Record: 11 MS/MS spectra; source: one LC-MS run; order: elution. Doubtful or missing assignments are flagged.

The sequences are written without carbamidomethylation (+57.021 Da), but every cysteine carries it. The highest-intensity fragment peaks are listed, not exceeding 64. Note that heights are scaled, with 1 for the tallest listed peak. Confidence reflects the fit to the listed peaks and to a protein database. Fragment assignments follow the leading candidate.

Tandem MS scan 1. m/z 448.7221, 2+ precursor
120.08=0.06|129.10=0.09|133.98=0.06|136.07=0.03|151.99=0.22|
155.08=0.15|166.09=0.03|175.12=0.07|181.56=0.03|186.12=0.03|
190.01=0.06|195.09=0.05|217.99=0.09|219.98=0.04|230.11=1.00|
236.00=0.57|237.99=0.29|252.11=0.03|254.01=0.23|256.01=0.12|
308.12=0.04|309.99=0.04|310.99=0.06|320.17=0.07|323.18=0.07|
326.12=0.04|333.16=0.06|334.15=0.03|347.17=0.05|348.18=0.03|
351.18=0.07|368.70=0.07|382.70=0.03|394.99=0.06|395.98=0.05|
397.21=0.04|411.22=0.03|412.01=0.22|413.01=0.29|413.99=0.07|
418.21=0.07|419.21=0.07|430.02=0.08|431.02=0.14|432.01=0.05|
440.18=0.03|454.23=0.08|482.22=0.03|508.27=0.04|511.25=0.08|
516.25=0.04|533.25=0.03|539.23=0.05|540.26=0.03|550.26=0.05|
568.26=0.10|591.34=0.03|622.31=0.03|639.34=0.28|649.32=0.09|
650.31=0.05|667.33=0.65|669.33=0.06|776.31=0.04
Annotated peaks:
m/z 230.11: y3 +PGG
m/z 186.12: b2 +KG
m/z 454.23: b4 +MH
m/z 511.25: b5 +G
m/z 568.26: b6 +G
m/z 667.33: b7 +V
m/z 382.70: b8^2+ +P
m/z 550.26: b6-18
m/z 649.32: b7-18
m/z 650.31: b7-17
m/z 639.34: a7
m/z 252.11: internal HGG
m/z 351.18: internal HGGV
Sequences that fit:
1. KGMHGGVPGG, probability 95%

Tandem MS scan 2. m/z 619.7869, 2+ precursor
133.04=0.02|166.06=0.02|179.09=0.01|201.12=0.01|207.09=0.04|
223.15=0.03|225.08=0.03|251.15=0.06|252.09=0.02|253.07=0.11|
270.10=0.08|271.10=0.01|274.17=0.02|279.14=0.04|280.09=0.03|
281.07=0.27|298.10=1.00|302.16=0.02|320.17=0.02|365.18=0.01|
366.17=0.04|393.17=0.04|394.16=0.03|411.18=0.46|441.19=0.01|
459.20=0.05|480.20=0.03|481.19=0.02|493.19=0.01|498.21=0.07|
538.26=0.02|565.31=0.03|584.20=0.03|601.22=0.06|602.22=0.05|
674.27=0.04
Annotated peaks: no ion series assigned
Sequences that fit: no confident match

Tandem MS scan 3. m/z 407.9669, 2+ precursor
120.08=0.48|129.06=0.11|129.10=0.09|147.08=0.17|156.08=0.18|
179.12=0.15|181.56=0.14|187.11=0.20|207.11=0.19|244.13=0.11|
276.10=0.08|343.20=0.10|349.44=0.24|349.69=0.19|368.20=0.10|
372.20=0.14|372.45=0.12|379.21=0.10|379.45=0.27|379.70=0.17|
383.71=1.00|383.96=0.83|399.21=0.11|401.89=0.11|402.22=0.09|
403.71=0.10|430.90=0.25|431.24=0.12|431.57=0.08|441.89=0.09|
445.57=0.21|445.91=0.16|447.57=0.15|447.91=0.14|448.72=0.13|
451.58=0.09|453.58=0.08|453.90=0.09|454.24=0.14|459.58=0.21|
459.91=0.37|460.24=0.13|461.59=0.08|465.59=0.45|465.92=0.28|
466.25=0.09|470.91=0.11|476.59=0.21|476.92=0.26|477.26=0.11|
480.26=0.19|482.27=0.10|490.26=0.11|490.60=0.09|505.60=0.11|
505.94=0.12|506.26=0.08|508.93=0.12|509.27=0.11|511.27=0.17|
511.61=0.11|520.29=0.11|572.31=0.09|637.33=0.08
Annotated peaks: no ion series assigned
Sequences that fit: no reliable match

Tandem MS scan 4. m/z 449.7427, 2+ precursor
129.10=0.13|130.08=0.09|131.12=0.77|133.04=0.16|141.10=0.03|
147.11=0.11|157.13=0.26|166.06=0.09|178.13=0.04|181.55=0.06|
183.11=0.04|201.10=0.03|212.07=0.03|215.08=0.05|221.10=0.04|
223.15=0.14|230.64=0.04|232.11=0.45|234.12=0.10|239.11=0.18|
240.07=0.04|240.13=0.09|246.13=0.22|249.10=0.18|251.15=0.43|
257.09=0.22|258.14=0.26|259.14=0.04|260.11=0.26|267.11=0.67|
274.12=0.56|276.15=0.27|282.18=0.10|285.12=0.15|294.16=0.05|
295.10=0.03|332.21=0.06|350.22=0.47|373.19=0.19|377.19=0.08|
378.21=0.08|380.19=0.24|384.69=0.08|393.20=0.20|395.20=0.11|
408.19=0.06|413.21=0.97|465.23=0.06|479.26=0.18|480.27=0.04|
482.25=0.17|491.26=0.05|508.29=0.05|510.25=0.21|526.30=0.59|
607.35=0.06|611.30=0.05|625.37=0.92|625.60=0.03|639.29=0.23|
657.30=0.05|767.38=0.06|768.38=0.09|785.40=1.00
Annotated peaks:
m/z 147.11: y1 +K
m/z 276.15: y2 +E
m/z 413.21: y3 +H
m/z 526.30: y4 +L
m/z 625.37: y5 +V
m/z 785.40: y6 +C
m/z 393.20: y6^2+
m/z 274.12: b2 +LC
m/z 373.19: b3 +V
m/z 129.10: y1-18
m/z 130.08: y1-17
m/z 258.14: y2-18
m/z 395.20: y3-18
m/z 508.29: y4-18
m/z 607.35: y5-18
m/z 767.38: y6-18
m/z 768.38: y6-17
m/z 384.69: y6-17^2+
m/z 246.13: a2
m/z 223.15: internal LH-28
m/z 232.11: internal CV-28
m/z 239.11: internal HE-28
m/z 249.10: internal HE-18
m/z 251.15: internal LH
m/z 260.11: internal CV
m/z 267.11: internal HE
m/z 350.22: internal VLH
m/z 380.19: internal LHE
m/z 479.26: internal VLHE
m/z 510.25: internal CVLH
m/z 133.04: immonium C(cam)
Sequences that fit:
1. LCVLHEK, probability 90%

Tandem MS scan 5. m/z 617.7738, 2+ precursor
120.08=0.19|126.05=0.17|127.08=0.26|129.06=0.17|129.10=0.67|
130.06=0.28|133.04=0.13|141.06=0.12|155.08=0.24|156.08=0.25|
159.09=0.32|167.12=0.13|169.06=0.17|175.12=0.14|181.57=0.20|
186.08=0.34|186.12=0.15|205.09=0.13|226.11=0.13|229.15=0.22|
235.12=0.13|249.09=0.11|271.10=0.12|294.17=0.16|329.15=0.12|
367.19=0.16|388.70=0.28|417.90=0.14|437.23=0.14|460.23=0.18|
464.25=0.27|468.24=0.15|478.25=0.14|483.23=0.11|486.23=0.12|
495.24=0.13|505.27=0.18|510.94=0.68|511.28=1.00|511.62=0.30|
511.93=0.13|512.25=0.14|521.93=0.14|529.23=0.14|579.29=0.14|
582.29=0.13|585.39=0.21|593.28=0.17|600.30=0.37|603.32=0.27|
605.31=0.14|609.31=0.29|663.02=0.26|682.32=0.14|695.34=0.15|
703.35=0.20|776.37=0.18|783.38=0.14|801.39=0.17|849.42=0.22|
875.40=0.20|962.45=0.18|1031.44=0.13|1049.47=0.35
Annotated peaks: no ion series assigned
Sequences that fit: unassigned

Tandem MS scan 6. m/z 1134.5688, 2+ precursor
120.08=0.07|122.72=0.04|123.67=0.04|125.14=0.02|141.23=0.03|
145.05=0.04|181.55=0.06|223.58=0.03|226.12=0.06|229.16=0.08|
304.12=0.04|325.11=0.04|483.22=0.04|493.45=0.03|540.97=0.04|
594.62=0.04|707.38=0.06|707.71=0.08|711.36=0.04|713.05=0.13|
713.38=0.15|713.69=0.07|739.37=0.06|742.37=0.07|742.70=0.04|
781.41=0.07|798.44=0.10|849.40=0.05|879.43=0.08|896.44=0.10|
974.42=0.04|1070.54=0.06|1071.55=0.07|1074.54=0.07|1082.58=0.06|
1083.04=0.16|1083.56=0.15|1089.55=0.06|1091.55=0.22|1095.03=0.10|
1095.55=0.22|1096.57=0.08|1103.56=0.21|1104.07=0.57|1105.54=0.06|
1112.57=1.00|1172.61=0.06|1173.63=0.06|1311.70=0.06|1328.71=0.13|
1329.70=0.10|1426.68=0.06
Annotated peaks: no ion series assigned
Sequences that fit: not identified

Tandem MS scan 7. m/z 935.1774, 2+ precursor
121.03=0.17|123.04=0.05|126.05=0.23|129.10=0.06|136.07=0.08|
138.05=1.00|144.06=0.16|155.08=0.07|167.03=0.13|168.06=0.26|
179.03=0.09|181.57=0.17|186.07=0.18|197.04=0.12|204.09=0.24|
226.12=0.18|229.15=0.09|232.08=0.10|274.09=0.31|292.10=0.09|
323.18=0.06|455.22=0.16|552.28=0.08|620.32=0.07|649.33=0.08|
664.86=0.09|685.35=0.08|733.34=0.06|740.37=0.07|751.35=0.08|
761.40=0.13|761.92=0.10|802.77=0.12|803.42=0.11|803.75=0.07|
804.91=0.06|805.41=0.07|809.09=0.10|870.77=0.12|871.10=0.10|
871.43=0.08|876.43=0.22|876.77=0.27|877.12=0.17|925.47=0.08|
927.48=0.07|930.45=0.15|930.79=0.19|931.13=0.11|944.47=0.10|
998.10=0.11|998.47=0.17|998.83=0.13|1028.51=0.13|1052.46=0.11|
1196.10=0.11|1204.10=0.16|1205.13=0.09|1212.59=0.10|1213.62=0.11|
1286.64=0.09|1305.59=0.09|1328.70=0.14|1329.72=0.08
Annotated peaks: no ion series assigned
Sequences that fit: no peptide assigned

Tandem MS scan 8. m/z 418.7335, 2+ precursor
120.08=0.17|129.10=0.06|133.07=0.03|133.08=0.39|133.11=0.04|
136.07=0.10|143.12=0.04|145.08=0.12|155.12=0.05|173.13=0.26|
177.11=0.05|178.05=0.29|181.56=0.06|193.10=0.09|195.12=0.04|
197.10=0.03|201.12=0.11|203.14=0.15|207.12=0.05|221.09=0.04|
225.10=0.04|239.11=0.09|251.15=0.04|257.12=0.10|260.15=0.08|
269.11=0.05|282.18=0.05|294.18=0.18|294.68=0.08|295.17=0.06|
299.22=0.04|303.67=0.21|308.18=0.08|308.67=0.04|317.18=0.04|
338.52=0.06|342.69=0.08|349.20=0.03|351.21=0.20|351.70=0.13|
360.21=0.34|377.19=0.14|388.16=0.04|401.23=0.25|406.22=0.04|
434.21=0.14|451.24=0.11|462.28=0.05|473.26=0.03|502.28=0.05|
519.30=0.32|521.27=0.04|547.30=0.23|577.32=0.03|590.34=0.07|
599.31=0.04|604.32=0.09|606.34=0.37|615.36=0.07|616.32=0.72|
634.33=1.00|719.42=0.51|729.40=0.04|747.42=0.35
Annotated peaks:
m/z 203.14: y2 +LA
m/z 221.09: b2 +GY
m/z 377.19: b3 +R
m/z 434.21: b4 +G
m/z 547.30: b5 +I
m/z 634.33: b6 +S
m/z 747.42: b7 +L
m/z 616.32: b6-18
m/z 729.40: b7-18
m/z 193.10: a2
m/z 349.20: a3
m/z 406.22: a4
m/z 519.30: a5
m/z 606.34: a6
m/z 719.42: a7
m/z 136.07: immonium Y
Sequences that fit:
1. GYRGISLA, probability 95%

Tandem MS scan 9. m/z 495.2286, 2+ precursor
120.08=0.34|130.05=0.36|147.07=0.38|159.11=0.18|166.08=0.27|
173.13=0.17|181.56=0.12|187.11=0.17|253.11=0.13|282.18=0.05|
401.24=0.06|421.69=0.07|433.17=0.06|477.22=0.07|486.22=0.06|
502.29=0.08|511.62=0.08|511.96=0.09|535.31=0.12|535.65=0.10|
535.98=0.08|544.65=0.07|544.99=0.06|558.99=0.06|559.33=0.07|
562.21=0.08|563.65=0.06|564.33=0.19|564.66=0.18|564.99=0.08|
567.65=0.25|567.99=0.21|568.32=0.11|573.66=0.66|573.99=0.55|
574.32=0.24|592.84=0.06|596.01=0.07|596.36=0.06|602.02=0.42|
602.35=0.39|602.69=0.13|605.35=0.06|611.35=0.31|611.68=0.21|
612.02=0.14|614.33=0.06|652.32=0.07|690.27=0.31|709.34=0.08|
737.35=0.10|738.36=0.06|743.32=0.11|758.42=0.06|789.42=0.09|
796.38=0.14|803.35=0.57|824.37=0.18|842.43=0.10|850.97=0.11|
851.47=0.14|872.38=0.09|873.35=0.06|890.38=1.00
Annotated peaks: no ion series assigned
Sequences that fit: unknown

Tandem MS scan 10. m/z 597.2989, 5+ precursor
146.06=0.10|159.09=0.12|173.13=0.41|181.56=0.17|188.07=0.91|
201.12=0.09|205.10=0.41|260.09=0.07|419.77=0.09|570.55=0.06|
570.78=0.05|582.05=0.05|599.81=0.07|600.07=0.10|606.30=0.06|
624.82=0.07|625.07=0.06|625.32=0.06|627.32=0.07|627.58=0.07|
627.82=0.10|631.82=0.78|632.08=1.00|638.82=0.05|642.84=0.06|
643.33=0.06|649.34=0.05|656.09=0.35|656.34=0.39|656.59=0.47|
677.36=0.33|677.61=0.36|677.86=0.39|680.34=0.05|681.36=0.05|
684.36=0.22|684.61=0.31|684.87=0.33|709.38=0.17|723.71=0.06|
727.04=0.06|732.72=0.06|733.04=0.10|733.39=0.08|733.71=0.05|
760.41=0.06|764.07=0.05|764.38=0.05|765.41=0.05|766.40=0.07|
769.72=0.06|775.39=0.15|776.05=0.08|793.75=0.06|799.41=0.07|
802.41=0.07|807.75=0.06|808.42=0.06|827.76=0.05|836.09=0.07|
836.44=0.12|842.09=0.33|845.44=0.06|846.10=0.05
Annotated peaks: no ion series assigned
Sequences that fit: no reliable match

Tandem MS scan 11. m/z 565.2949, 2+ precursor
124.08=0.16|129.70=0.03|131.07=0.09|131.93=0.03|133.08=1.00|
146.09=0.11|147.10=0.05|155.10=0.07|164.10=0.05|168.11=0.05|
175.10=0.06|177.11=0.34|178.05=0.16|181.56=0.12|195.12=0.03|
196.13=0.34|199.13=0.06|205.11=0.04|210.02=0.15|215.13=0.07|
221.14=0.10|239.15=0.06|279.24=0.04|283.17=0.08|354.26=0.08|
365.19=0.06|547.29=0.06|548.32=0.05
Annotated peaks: no ion series assigned
Sequences that fit: unknown

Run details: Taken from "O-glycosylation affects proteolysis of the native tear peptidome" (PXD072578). This sample is of Homo sapiens origin. Conditions of this sample: material: tear fluid; extract: endogenous peptides (10 kDa filtrate). No protease step here; the peptides were measured undigested. The peptide ions were fragmented by HCD; the mass spectrometer was Orbitrap Eclipse.